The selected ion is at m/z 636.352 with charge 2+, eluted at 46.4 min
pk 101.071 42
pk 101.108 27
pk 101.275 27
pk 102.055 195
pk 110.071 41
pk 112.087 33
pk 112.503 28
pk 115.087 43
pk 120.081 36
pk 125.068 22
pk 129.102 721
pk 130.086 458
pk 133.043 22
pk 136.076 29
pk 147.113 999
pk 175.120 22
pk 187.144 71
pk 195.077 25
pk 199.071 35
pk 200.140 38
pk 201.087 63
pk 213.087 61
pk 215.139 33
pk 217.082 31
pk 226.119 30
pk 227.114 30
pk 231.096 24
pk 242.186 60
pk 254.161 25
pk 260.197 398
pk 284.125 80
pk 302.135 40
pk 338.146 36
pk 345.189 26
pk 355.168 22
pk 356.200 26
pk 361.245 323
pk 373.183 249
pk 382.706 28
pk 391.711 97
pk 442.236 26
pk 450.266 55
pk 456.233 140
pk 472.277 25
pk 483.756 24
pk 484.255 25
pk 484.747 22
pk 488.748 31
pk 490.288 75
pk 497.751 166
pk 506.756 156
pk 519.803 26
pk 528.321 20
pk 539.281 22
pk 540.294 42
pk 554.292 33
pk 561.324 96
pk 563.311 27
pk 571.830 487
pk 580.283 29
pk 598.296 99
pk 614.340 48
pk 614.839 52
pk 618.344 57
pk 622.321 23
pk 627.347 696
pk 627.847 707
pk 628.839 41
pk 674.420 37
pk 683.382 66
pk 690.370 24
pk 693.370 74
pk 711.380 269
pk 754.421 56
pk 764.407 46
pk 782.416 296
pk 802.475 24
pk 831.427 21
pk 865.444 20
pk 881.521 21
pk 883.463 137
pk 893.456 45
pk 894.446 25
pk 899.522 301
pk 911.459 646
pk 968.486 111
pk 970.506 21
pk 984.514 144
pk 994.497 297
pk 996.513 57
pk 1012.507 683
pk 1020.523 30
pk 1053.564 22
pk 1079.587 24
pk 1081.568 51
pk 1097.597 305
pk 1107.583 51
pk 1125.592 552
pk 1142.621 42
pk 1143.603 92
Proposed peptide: ESRPGAIAETLK
Probability: 99%
Close rivals: none close
Formula: C54H94N16O19 | Monoisotopic mass: 1270.6881 Da | Backbone bonds with an ion: 10 of 11 | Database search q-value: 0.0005 | Specificity: one end was not made by the enzyme | Stretches of unproven order: G5-A6
Peak annotations: immonium K (101.108), a(1) (102.055), immonium R-NH3 (112.087), y(1)-H2O (129.102), y(1)-NH3 (130.086), y(1) (147.113), int. TL-CO (187.144), b(2)-H2O (199.071), int. AE (201.087), int. ET-H2O (213.087), int. TL (215.139), b(2) (217.082), int. PGA (226.119), int. ET (231.096), y(2)-H2O (242.186), int. RP (254.161), y(2) (260.197), int. AET-H2O (284.125), int. AET (302.135), a(3) (345.189), y(3) (361.245), b(3) (373.183), b(8)-H2O²⁺ (382.706), b(8)²⁺ (391.711), y(9)²⁺ (450.266), b(9)²⁺ (456.233), y(4)-H2O (472.277), y(4) (490.288), b(10)-H2O²⁺ (497.751), b(10)²⁺ (506.756), y(10)-NH3²⁺ (519.803), int. PGAIAE (539.281), b(11)-H2O²⁺ (554.292), y(5) (561.324), y(11)²⁺ (571.830), b(6)-H2O (580.283), b(6) (598.296), precursor-H2O²⁺ (627.347), precursor-H2O²⁺ iso1 (627.847), a(7) (683.382), b(7)-H2O (693.370), b(7) (711.380), a(8) (754.421), b(8)-H2O (764.407), b(8) (782.416), y(8) (802.475), a(9) (883.463), b(9)-H2O (893.456), y(9) (899.522), b(9) (911.459), a(10) (984.514), b(10)-H2O (994.497), b(10) (1012.507), a(11) (1097.597), b(11)-H2O (1107.583), b(11) (1125.592)

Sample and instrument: Sample conditions: material: tempeh; extract: SDS lysate, S-Trap tryptic peptides. The peptides come from proteins digested with trypsin. The spectra come from Orbitrap Exploris 480, and fragmentation was by HCD.